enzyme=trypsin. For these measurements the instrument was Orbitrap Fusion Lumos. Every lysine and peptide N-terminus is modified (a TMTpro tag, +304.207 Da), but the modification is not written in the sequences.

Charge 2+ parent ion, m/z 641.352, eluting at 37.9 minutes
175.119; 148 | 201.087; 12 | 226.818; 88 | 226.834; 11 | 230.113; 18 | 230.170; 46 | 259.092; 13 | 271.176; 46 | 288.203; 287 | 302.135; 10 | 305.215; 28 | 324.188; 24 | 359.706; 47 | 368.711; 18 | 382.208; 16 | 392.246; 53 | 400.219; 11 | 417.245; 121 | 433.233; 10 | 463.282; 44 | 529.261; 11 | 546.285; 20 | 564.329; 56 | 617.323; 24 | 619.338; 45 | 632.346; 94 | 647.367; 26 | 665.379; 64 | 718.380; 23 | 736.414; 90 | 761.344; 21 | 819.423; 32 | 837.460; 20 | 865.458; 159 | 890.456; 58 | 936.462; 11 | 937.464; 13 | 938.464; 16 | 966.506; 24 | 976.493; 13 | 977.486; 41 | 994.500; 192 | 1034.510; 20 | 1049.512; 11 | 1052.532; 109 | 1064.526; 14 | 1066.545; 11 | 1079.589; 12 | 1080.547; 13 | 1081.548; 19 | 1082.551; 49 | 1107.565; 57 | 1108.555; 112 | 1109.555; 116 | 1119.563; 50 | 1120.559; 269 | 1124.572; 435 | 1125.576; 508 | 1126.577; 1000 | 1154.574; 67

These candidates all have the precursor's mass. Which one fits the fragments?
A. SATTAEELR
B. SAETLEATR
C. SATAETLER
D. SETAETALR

A, namely SATTAEELR. In terms of matched b and y ions, the counts are 14 for A, 6 for B, 10 for C and 6 for D.

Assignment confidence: 0.99
Explained peaks: {"y1": 175.12, "y2-NH3": 271.18, "y2": 288.20, "TAE internal": 302.14, "cleaved tag": 305.22, "b1": 392.25, "y3-NH3": 400.22, "y3": 417.25, "b2": 463.28, "y4-NH3": 529.26, "y4": 546.29, "b3": 564.33, "y5": 617.32, "p-H2O^2": 632.35, "b4-H2O": 647.37, "b4": 665.38, "b5": 736.41, "y7": 819.42, "a6": 837.46, "b6": 865.46, "y8": 890.46, "a7": 966.51, "b7-H2O": 976.49, "b7": 994.50}